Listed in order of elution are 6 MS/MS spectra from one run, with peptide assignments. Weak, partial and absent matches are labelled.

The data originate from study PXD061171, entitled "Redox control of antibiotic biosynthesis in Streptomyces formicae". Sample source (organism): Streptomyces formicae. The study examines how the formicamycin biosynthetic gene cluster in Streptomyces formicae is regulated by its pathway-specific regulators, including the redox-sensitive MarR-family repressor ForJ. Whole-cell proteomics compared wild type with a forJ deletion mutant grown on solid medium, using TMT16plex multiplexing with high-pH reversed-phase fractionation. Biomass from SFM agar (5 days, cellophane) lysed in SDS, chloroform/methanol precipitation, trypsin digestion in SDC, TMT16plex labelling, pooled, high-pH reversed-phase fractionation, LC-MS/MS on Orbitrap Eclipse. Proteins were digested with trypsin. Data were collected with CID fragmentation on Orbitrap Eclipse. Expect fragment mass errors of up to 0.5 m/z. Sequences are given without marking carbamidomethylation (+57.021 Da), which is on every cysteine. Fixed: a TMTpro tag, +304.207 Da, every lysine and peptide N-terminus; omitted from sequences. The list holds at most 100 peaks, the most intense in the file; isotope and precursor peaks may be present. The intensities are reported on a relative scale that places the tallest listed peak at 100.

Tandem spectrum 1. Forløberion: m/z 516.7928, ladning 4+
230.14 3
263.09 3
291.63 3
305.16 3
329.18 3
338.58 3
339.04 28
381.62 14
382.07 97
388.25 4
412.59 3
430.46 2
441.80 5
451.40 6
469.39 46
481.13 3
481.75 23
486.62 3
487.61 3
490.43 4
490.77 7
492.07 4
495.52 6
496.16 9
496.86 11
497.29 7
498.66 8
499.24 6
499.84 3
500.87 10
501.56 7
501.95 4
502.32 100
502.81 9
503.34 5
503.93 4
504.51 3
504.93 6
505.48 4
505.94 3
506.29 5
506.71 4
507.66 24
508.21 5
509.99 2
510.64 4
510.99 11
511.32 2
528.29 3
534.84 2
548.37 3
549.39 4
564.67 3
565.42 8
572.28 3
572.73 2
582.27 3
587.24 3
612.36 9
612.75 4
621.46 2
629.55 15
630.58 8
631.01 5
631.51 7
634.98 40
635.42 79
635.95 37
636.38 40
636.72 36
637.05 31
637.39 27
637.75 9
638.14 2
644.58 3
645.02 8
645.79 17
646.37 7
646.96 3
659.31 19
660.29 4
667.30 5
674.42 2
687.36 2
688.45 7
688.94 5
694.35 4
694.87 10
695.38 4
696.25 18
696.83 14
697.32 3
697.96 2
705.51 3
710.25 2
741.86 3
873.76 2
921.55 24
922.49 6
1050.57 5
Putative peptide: not identified

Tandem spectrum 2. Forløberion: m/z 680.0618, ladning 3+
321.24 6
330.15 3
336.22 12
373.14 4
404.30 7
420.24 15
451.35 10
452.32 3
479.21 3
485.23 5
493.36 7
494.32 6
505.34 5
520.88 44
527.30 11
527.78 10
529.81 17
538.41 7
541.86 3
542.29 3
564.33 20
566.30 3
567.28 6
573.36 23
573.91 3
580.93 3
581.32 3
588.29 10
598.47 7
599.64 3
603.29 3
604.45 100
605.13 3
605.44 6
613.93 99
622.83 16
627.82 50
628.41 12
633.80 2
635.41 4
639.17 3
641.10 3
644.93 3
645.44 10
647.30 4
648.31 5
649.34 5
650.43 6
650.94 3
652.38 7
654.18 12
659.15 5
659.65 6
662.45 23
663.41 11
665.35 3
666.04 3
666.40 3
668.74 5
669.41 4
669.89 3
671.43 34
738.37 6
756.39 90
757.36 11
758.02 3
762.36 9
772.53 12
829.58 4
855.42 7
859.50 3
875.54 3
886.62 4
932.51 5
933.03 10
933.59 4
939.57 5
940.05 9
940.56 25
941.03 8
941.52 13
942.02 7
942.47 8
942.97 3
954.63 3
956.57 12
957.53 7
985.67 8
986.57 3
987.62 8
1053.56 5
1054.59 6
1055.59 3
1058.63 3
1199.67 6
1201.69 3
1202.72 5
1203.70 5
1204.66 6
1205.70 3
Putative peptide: SRGPGLLPPSALAGAVDR
Certainty: 0.50
Peak assignments:
527.30	y11 2+
588.29	y6
772.53	y8
859.50	y9
933.03	b17 2+
956.57	y10
957.53	y10 isotope
985.67	b7
986.57	b7 isotope
1053.56	y11

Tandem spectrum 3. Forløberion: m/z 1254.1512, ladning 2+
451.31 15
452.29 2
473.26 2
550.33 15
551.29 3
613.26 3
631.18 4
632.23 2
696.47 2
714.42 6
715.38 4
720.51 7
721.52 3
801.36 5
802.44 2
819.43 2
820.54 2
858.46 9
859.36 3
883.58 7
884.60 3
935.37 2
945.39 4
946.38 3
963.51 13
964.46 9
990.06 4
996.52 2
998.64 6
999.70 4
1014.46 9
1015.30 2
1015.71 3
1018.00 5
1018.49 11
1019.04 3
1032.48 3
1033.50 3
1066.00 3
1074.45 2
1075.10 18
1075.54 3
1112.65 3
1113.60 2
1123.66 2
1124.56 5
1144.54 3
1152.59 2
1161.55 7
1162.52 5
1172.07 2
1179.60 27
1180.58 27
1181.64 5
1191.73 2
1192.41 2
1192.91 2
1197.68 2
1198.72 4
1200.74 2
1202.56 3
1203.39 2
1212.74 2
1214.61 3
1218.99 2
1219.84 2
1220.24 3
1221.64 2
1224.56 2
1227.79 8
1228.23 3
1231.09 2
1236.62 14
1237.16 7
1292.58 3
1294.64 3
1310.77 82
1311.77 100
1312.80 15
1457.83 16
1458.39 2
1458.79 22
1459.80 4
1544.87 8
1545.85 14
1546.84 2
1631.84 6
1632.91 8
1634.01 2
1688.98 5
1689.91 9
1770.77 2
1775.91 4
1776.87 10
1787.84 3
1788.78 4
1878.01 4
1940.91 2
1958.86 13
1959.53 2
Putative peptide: none found

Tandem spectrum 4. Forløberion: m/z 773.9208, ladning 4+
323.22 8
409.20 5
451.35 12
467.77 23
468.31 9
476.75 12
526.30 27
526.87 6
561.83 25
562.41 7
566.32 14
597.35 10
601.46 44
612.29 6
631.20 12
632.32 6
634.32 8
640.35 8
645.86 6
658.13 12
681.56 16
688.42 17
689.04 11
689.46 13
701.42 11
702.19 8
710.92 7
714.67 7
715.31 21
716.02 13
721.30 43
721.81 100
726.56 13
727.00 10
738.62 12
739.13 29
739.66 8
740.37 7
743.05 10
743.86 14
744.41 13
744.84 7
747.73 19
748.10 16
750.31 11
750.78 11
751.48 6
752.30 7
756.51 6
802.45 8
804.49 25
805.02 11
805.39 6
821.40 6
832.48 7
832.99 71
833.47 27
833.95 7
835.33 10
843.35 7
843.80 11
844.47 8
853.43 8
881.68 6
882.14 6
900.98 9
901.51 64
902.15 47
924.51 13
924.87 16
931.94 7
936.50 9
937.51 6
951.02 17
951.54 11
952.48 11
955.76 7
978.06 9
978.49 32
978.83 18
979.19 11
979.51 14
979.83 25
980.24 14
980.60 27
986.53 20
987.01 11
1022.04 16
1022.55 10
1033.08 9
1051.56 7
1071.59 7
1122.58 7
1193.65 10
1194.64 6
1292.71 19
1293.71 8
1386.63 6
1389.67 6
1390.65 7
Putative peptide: none found

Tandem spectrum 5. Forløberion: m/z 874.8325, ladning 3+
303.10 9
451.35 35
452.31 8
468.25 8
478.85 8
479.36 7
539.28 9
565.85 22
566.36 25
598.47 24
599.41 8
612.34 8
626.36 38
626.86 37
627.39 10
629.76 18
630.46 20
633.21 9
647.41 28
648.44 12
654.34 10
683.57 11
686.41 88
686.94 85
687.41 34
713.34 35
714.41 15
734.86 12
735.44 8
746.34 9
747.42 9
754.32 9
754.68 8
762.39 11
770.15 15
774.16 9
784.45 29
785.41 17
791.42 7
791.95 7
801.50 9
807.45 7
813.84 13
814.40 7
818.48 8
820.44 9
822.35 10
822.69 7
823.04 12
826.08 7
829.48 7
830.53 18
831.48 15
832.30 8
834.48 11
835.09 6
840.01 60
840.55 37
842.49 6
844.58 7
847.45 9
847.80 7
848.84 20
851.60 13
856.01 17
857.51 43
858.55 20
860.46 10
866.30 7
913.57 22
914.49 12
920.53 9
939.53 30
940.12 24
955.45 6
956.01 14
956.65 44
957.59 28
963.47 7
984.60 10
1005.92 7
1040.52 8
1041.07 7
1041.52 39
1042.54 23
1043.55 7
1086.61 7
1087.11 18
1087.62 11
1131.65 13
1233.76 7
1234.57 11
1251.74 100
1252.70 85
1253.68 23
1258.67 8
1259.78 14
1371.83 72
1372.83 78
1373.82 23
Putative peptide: LGAQPIVM[Oxidation]QLPIGAEADFK
Certainty: 0.99
Modified residues: oxidation on M8; Formula: C107[13C]14H198N24[15N]4O33S
Peak assignments:
451.35	y1
452.31	y1 isotope
598.47	y2
599.41	y2 isotope
626.36	y9 2+
686.41	b10 2+
713.34	y3
714.41	y3 isotope
734.86	b11 2+
784.45	y4
785.41	y4 isotope
791.42	b12 2+
820.44	y12 2+ or b13 2+
913.57	y5
914.49	y5 isotope
984.60	y6
1041.52	y7
1042.54	y7 isotope
1086.61	b18 2+
1233.76	y9-H2O
1251.74	y9
1252.70	y9 isotope
1258.67	b9
1371.83	b10

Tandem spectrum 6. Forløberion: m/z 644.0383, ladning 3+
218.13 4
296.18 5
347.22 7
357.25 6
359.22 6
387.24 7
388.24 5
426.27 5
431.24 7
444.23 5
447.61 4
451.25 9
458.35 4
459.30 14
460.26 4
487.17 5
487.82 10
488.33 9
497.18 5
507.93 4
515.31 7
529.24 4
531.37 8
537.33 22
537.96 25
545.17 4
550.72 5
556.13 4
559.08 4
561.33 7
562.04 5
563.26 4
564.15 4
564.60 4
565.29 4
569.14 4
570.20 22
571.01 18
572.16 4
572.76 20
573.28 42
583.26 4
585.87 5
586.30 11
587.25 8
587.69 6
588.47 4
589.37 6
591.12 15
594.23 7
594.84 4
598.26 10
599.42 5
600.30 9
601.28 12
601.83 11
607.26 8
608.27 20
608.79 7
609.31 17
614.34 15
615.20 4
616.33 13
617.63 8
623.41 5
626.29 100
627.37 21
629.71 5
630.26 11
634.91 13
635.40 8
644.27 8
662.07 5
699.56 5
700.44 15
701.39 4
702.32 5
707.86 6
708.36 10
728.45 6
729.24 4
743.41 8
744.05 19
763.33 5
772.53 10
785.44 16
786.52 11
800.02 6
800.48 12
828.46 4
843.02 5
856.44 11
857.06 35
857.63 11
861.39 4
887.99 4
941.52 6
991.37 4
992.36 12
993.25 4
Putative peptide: unidentified